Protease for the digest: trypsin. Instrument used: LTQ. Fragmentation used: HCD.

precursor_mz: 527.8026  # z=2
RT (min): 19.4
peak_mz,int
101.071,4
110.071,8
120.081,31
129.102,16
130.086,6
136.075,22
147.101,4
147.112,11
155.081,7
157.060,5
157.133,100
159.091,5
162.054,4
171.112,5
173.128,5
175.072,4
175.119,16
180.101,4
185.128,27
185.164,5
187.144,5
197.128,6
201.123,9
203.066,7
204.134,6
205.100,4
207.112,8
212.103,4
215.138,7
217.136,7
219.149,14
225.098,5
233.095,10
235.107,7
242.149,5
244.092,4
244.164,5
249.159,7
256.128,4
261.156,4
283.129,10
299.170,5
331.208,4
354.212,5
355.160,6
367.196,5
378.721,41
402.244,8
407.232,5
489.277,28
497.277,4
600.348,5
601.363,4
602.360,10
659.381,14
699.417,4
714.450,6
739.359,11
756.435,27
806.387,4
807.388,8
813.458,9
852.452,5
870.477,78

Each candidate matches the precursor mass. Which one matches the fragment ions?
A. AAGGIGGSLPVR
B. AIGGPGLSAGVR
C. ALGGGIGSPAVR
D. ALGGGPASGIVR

It's B: AIGGPGLSAGVR. Ion types: b and y; matched: 1 for A, 14 for B, 10 for C and 11 for D.

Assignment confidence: firm
Fragment matches:
| m/z | ion |
|---|---|
| 155.081 | internal GP |
| 157.133 | a2 |
| 171.112 | internal IG |
| 173.128 | internal LS-CO |
| 175.119 | y1 |
| 185.128 | b2 |
| 201.123 | internal LS |
| 212.103 | internal GGP |
| 242.149 | b3 |
| 299.170 | b4 |
| 331.208 | y3 |
| 378.721 | y8++ |
| 402.244 | y4 |
| 407.232 | y9++ |
| 489.277 | y5 |
| 602.360 | y6 |
| 659.381 | y7 |
| 756.435 | y8 |
| 813.458 | y9 |
| 870.477 | y10 |